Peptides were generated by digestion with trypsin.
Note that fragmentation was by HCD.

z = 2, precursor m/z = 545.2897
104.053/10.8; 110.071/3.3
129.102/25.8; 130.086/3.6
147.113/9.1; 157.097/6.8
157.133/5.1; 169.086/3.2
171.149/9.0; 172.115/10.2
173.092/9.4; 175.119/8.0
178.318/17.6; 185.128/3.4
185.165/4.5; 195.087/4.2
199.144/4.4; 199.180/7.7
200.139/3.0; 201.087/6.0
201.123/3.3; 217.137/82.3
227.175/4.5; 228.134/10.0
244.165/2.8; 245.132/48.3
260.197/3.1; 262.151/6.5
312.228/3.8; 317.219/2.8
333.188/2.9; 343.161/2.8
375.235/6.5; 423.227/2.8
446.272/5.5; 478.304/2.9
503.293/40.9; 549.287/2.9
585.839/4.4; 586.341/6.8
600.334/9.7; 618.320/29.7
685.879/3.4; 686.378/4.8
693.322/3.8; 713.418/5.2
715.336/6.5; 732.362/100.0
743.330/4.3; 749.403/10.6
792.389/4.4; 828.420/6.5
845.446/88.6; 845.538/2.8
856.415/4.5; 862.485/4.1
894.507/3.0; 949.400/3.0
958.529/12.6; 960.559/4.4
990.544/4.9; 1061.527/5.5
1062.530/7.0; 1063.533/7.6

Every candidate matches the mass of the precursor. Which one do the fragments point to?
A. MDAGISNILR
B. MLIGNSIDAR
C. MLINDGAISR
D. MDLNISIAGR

C fits best. In terms of matched b and y ions, the counts are 2 for A, 6 for B, 13 for C and 3 for D.

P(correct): 98%
Peak identities: 175.119 y1, 262.151 y2, 375.235 y3, 446.272 y4, 503.293 y5, 618.320 y6, 732.362 y7, 845.446 y8, 423.227 y8^2+, 958.529 y9, 245.132 b2, 715.336 b7, 828.420 b8, 217.137 a2, 157.133 int. AI-CO, 185.128 int. AI, 199.180 int. LI-CO, 200.139 int. IN-CO, 201.123 int. IS, 227.175 int. LI, 228.134 int. IN, 343.161 int. IND, 104.053 imm M